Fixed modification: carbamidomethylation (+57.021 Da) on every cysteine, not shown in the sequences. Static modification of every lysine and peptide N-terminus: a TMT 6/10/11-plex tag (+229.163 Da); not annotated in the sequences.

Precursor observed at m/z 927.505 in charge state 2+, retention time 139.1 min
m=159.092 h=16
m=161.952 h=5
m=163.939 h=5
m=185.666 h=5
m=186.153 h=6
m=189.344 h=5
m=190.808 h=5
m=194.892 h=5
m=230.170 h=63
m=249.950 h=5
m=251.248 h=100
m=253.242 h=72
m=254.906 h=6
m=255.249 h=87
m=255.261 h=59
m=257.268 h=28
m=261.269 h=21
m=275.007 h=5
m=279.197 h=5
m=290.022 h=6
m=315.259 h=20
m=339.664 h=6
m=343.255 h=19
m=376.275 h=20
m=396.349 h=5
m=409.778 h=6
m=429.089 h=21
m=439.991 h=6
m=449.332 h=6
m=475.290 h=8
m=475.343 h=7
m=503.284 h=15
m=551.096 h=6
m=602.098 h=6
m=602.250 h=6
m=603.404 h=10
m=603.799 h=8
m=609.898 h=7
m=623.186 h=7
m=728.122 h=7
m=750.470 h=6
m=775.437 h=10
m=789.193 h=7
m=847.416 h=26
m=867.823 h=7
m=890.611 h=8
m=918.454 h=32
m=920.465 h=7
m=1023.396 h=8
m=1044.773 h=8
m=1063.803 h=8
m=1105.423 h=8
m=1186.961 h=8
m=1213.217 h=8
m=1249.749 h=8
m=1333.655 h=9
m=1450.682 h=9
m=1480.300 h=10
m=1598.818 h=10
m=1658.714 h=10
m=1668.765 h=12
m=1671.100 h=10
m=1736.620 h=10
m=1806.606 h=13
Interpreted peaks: 376.28 = y1 +K | 475.34 = y2 +V | 603.40 = y3 +Q | 750.47 = y4 +F | 343.26 = b1 +L | 503.28 = b2 +C | 847.42 = b5 +TQD | 918.45 = b6 +A | 315.26 = a1 | 475.29 = a2 | 159.09 = W immonium | 230.17 = cleaved tag
Top hit: LCTQDAWFQVK
Probability: 0.99
Lower-ranked matches: none close
Monoisotopic mass: 1852.9911 Da
Intensity explained: 25%
Backbone bonds with an ion: 8 of 10
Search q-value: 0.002
From protein: Delta(3,5)-Delta(2,4)-dienoyl-CoA isomerase, mitochondrial (A0A3Q2EFD2)
Organism: Cyprinodon variegatus
Neutral mass: 1852.995 Da

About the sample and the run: This one is from Cyprinodon variegatus. The study asks how the synthetic estrogen ethinyl estradiol changes the liver proteome of adult male sheepshead minnow. Fish were exposed to 100 ng/L ethinyl estradiol or a DMSO solvent control for 7 days. Five pools per treatment, each of three fish, were labelled in one TMT10-plex set and split into 8 fractions. The sample: run type: fraction series; material: liver; sex: male; TMT mix: 5 ethinyl estradiol 100 ng/L pools and 5 solvent control (DMSO) pools; time: 7 days exposure. enzyme=trypsin. Spectra from LTQ Orbitrap Elite.